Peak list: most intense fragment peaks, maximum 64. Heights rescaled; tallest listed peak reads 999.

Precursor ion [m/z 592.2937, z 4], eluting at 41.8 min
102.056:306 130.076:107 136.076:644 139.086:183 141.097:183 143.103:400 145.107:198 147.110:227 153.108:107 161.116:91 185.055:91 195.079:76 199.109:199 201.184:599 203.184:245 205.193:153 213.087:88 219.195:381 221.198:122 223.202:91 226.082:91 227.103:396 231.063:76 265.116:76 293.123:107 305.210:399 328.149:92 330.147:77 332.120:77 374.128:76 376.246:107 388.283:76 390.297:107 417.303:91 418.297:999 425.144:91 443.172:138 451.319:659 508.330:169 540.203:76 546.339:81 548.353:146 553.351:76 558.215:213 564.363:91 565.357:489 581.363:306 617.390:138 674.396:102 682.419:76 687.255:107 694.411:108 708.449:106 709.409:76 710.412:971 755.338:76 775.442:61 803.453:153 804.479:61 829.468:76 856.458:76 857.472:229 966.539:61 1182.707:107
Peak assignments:
- 418.297: b1
- 710.412: b3
- 451.319: y1
- 136.076: immonium Y
- 565.357: y2
- 305.210: intact tag
- 102.056: immonium E
- 581.363: b2
- 857.472: b4
- 694.411: y3
- 390.297: a1
- 328.149: int PET
- 755.338: y10++
- 682.419: a3
Leading candidate: [+304.2054]-IYEFPETDDEEENK[+304.2054] (confidence 99%)
PTMs: an iTRAQ 8-plex tag on the N-terminus and an iTRAQ 8-plex tag on K14 | Calculated monoisotopic mass: 2365.1423 Da | Explained intensity: 44% | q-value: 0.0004 | Organism: Homo sapiens

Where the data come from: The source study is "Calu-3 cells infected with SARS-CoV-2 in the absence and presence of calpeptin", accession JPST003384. Organism of origin: Homo sapiens. The sample: strain: Calu-3; material: cells. The sample was digested using trypsin. The instrument used was TripleTOF 5600.